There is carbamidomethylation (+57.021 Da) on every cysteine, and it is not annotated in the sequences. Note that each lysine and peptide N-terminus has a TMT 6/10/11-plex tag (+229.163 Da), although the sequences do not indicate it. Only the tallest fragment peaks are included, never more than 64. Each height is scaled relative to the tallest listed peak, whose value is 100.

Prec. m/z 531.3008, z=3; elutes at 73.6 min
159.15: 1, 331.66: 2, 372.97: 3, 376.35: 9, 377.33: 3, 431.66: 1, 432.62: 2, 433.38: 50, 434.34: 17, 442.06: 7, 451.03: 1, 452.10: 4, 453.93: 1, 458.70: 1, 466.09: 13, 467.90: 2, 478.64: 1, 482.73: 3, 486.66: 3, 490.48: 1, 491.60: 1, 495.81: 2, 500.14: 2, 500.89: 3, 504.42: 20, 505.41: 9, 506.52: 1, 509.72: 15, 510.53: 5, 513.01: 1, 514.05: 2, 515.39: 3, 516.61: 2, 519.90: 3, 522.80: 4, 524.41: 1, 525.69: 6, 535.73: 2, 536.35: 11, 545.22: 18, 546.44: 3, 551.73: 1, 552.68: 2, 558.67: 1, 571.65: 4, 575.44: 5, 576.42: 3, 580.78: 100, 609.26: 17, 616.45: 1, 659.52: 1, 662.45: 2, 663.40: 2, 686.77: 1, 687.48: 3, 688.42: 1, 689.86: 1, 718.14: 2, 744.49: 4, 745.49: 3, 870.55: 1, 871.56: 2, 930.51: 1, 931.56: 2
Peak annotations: 376.35 y1+ +K; 433.38 y2+ +G; 504.42 y3+ +A; 575.44 y4+ +A; 662.45 y5+ +S; 515.39 b3+ +VDA; 687.48 b5+ +TA; 744.49 b6+ +G; 372.97 b6++; 466.09 b7++ +W; 509.72 b8++ +S; 545.22 b9++ +A; 580.78 b10++ +A; 609.26 b11++ +G; 377.33 y1+ M+1; 434.34 y2+ M+1; 505.41 y3+ M+1; 576.42 y4+ M+1; 688.42 b5+ M+1
Peptide: VDATAGWSAAGK [almost certain, 99%]
Precursor mass error: +2.1 ppm
Matched intensity: 74%
Cleavages seen: 8 of 11
Protein: Cleavage and polyadenylation specificity factor subunit 1 (CPSF1, Q10570)
Position in protein: 424-435
Organism: Homo sapiens
Measured neutral mass: 1590.881 Da

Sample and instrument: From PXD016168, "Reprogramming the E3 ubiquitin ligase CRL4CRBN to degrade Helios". This sample is of Homo sapiens origin. Experimental condition: run type: fraction series; strain: Jurkat; material: cells; health: T-cell acute lymphoblastic leukemia cell line; time: 4 hours; tmt channels: vehicle (DMSO) x3, ALV1 1 µM, ALV2 1 µM; fraction: 17. The protease here was trypsin. Run on Orbitrap Fusion Lumos, fragmented with CID. Fragment masses are of low resolution, good to about 0.5 m/z.